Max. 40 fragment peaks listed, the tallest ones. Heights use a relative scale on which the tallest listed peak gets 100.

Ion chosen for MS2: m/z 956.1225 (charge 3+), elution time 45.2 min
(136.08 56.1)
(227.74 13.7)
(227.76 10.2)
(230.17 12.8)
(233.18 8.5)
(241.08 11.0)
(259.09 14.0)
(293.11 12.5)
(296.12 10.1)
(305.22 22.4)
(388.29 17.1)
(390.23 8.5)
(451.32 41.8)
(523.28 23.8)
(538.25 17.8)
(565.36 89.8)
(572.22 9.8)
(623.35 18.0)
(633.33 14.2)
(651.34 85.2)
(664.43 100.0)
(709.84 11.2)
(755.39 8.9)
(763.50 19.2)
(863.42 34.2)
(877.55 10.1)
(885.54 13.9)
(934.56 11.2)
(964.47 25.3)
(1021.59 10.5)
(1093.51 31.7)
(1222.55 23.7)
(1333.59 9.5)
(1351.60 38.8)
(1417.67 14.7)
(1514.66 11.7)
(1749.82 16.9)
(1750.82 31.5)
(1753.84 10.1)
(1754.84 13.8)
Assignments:
451.32 y1
565.36 y2
664.43 y3
763.50 y4
877.55 y5
934.56 y6
1021.59 y7
523.28 b1
651.34 b2
863.42 b4
964.47 b5
1093.51 b6
1222.55 b7
1351.60 b8
1514.66 b9
633.33 b2-H2O
1333.59 b8-H2O
623.35 a2
241.08 int(EE-H2O)
259.09 int(EE)
293.11 int(EY)
572.22 int(PDTEE)
136.08 immonium Y
305.22 whole tag
Proposed peptide: [TMTpro]-W[Dioxidation]QPDTEEEYEDSSGNVVNK[TMTpro], probability 90%
Elemental formula: C110[13C]14H186N26[15N]4O47; Calculated monoisotopic mass: 2865.3438 Da; Mass error: +0.7 ppm; Intensity explained: 77%; Bonds covered: 15 of 18; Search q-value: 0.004; Protein's organism: Homo sapiens

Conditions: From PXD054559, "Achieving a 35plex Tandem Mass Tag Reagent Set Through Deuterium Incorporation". Species of origin: Homo sapiens. Sample details: material: cells. The proteins had been digested by trypsin. The peptide ions were fragmented by HCD.